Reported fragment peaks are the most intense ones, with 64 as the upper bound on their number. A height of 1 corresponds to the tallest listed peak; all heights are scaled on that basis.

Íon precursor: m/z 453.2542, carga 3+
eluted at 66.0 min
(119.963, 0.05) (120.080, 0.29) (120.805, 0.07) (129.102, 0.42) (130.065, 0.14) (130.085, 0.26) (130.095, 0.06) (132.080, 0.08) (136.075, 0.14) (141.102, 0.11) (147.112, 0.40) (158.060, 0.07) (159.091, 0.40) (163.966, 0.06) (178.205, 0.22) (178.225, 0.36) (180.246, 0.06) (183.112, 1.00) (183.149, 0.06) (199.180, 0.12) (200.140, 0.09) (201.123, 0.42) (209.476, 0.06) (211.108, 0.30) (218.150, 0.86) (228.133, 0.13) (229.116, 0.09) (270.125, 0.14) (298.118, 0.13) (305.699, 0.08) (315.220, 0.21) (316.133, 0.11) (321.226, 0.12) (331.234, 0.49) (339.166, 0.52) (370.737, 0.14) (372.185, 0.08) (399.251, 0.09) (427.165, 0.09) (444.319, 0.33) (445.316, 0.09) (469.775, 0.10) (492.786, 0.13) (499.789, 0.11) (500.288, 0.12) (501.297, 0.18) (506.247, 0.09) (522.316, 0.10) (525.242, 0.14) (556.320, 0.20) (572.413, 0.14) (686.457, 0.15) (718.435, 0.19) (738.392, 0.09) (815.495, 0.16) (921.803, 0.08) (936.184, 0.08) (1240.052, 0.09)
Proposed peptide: EVQWEK[GG]LIAK [99%]
Chemical formula: C62H100N16O18
Explained intensity: 53%
Organism: Homo sapiens
Precursor neutral mass: 1356.741 Da
What each peak is:
(119.963, 0.05)(?) (120.080, 0.29)(?) (120.805, 0.07)(?) (129.102, 0.42)(y1-H2O) (130.065, 0.14)(?) (130.085, 0.26)(y1-NH3) (130.095, 0.06)(?) (132.080, 0.08)(?) (136.075, 0.14)(?) (141.102, 0.11)(?) (147.112, 0.40)(y1) (158.060, 0.07)(?) (159.091, 0.40)(W immonium) (163.966, 0.06)(?) (178.205, 0.22)(?) (178.225, 0.36)(?) (180.246, 0.06)(?) (183.112, 1.00)(?) (183.149, 0.06)(?) (199.180, 0.12)(?) (200.140, 0.09)(y2-H2O) (201.123, 0.42)(a2) (209.476, 0.06)(?) (211.108, 0.30)(b2-H2O) (218.150, 0.86)(y2) (228.133, 0.13)(int VQ) (229.116, 0.09)(b2) (270.125, 0.14)(?) (298.118, 0.13)(?) (305.699, 0.08)(?) (315.220, 0.21)(?) (316.133, 0.11)(?) (321.226, 0.12)(?) (331.234, 0.49)(y3) (339.166, 0.52)(b3-H2O) (370.737, 0.14)(?) (372.185, 0.08)(int EK[GG]) (399.251, 0.09)(y6-H2O++) (427.165, 0.09)(?) (444.319, 0.33)(y4) (445.316, 0.09)(?) (469.775, 0.10)(?) (492.786, 0.13)(y7-NH3++) (499.789, 0.11)(?) (500.288, 0.12)(?) (501.297, 0.18)(y7++) (506.247, 0.09)(?) (522.316, 0.10)(?) (525.242, 0.14)(b4-H2O) (556.320, 0.20)(y8-H2O++) (572.413, 0.14)(?) (686.457, 0.15)(y5) (718.435, 0.19)(?) (738.392, 0.09)(?) (815.495, 0.16)(y6) (921.803, 0.08)(?) (936.184, 0.08)(?) (1240.052, 0.09)(?)

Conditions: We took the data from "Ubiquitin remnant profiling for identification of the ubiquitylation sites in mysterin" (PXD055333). This sample is of Homo sapiens origin. Experimental condition: strain: HEK293T; material: cells; genotype: mysterin RING finger mutant (H4014N) overexpression; extract: K-ε-GG ubiquitin remnant peptide enrichment. Protein digestion was performed with trypsin. The instrument in this experiment was Orbitrap Fusion Lumos; ions were fragmented by HCD.